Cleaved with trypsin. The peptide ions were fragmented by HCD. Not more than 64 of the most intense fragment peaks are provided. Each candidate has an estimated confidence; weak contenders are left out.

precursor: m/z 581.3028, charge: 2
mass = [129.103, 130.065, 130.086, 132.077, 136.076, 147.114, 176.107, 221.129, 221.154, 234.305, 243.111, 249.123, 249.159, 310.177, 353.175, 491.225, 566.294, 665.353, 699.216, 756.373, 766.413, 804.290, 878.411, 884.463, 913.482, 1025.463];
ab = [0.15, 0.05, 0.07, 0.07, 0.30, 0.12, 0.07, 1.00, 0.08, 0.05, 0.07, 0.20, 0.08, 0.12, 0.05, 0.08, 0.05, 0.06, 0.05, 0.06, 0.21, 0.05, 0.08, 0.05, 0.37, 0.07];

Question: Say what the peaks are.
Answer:
- y1 +K, 147.114
- y2 +Y, 310.177
- y6, 766.413
- y7 +F, 913.482
- b2 +TF, 249.123
- y1-18, 129.103
- y1-17, 130.086
- a2, 221.129
- internal-QN, 243.111
- internal-FTQN, 491.225
- imm(Y), 136.076

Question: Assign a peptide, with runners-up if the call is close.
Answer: TFFTQNIYK (confidence 0.99)

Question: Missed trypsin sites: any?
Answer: Zero.

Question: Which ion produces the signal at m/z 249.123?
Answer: m/z 249.123 is due to b2, that is, the first 2 residues (TF), charge 1+.

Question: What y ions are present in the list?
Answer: y1, y2, y6 and y7.

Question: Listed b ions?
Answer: b2.